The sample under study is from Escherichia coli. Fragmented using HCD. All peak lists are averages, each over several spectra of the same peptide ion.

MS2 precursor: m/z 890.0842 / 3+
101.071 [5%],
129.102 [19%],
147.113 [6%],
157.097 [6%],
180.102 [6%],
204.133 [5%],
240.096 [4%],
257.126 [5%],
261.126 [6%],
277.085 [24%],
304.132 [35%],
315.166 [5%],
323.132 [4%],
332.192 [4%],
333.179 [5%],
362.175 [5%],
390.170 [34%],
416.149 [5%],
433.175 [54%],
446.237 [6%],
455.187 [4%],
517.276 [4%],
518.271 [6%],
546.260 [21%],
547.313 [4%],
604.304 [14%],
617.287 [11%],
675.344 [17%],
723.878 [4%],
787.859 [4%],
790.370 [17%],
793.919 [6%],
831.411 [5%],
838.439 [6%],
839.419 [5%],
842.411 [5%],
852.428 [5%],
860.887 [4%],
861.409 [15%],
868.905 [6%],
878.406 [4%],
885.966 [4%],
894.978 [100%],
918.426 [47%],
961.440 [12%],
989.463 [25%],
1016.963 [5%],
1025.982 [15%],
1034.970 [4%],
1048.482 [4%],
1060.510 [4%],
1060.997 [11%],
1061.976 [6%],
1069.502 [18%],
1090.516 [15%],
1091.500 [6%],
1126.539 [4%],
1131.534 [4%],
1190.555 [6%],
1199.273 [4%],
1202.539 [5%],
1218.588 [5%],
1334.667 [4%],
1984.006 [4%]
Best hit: LM(+43.99)EIAQQQHAQQQTAGADASANNAK
Confidence: 99%
Other possibilities: none found
Modifications: carboxylation on M2
Formula: C107H174N36O42S
Calculated monoisotopic mass: 2667.2307 Da
Share of listed intensity explained: 41%
Order not shown by the fragments: L1-M2, E3-I4, A5-Q12, N23-A24
Fragment assignments: immonium Q = 101.071 | y1-H2O = 129.102 | y1 = 147.113 | a2 = 261.126 | y3-NH3 = 315.166 | y3 = 332.192 | a3 = 390.170 | y4 = 446.237 | y5 = 517.276 | y6 = 604.304 | y7 = 675.344 | y8 = 790.370 | y9 = 861.409 | y10 = 918.426 | y19-NH3++ = 961.440 | y11 = 989.463 | y21-H2O++ = 1060.510 | y21-NH3++ = 1060.997 | y21++ = 1069.502 | y12 = 1090.516 | y23++ = 1190.555 | y13 = 1218.588